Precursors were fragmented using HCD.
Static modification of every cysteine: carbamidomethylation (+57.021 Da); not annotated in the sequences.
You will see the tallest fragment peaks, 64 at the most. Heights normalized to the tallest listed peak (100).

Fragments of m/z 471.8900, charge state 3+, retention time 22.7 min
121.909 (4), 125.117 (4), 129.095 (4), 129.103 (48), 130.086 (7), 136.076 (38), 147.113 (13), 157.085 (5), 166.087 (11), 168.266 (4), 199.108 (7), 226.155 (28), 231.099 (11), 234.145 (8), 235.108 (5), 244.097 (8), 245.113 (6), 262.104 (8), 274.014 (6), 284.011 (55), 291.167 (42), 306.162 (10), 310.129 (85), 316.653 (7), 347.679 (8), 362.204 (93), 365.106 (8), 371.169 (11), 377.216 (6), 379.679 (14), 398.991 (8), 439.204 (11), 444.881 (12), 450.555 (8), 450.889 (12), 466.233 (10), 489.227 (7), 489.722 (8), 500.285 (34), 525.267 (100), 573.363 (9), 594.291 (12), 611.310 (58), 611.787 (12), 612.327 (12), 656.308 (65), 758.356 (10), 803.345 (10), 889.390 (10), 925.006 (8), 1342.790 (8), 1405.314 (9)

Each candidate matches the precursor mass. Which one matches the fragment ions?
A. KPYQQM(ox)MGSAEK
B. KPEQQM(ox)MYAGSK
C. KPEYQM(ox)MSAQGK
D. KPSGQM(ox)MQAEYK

The answer is KPEQQM(ox)MYAGSK, option B.

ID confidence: 99%
Fragment annotation:
m/z 129.103: y1-H2O
m/z 130.086: y1-NH3
m/z 136.076: Imm-Y
m/z 147.113: y1
m/z 226.155: b2
m/z 234.145: y2
m/z 235.108: YA internal
m/z 291.167: y3
m/z 306.162: b5++
m/z 362.204: y4
m/z 371.169: b6-NH3++
m/z 379.679: b6++
m/z 450.555: parent-CH4SO+++
m/z 450.889: parent-CH4SO+++ isotope
m/z 466.233: b4-NH3
m/z 525.267: y5
m/z 594.291: b5-NH3
m/z 611.310: b5
m/z 656.308: y6
m/z 758.356: b6
m/z 803.345: y7
m/z 889.390: b7